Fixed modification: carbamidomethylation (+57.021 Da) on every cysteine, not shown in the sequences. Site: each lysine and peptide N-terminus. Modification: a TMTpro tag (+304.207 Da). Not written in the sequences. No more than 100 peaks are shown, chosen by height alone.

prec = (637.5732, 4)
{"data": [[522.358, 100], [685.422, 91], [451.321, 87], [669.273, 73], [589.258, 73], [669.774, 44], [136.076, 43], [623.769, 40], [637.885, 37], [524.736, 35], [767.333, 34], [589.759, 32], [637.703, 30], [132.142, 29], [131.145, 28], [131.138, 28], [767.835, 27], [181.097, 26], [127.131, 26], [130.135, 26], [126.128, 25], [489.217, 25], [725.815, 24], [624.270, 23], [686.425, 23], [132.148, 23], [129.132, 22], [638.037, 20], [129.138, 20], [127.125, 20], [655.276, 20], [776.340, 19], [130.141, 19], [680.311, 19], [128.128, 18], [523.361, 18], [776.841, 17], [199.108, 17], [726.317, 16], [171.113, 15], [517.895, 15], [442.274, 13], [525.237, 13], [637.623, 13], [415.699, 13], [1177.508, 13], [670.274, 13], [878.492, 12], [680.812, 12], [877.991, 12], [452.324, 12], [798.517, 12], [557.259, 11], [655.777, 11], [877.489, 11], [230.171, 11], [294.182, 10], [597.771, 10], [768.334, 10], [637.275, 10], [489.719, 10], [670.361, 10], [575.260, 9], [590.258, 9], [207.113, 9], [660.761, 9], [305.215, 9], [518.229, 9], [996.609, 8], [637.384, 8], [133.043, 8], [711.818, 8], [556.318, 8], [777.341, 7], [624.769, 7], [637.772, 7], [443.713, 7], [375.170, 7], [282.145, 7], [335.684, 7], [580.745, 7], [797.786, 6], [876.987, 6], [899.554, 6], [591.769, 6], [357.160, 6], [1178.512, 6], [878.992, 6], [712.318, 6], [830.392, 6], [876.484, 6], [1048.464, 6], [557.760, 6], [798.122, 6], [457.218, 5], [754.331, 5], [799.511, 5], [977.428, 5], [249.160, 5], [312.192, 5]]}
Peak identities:
  126.128 tag reporter
  127.125 tag reporter
  127.131 tag reporter
  128.128 tag reporter
  129.132 tag reporter
  129.138 tag reporter
  130.135 tag reporter
  130.141 tag reporter
  131.138 tag reporter
  131.145 tag reporter
  132.142 tag reporter
  132.148 tag reporter
  133.043 imm C(cam)
  136.076 imm Y
  171.113 int TP-CO
  181.097 int TP-H2O
  199.108 int TP
  294.182 int LTP-H2O
  305.215 tag ion
  312.192 int LTP
  335.684 b3^2
  357.160 int CLT-H2O
  375.170 int CLT
  415.699 b4^2
  442.274 b1
  451.321 y1
  452.324 y1+i
  489.217 b5^2
  489.719 b5^2+i
  522.358 y2
  523.361 y2+i
  524.736 b6^2
  525.237 b6^2+i
  556.318 b2
  580.745 b7-NH3^2
  589.258 b7^2
  589.759 b7^2+i
  590.258 b7^2+2i
  660.761 b8-NH3^2
  669.273 b8^2
  669.774 b8^2+i
  670.274 b8^2+2i
  670.361 b3
  685.422 y3
  686.425 y3+i
  725.815 b9^2
  726.317 b9^2+i
  767.333 b10-H2O^2
  767.835 b10-H2O^2+i
  768.334 b10-H2O^2+2i
  776.340 b10^2
  776.841 b10^2+i
  777.341 b10^2+2i
  830.392 b4
  899.554 y5
  977.428 b5
  996.609 y6
  1048.464 b6
  1177.508 b7
  1178.512 b7+i
Rank 1: HNNCM(+15.99)AECLTPTIYAK
Conf.: confident
Modified residues: oxidation on M5
Calculated mass: 2546.2577 Da
Precursor mass error: +2.4 ppm
Intensity explained: 74%
Backbone bonds with an ion: 14 of 15
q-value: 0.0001
From protein: Creatine kinase S-type, mitochondrial (Ckmt2, Q6P8J7)
Protein positions: 60-75
Organism: Mus musculus
Observed mass: 2546.264 Da

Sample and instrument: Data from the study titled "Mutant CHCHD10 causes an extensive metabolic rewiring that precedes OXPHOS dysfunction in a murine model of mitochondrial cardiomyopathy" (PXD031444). The sample derives from Mus musculus. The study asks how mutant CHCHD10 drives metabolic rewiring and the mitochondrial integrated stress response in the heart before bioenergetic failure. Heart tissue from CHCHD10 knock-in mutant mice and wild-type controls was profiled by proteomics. Recorded for this sample: material: heart. Cleaved with trypsin. Which instrument and fragmentation? Orbitrap Fusion Lumos and HCD.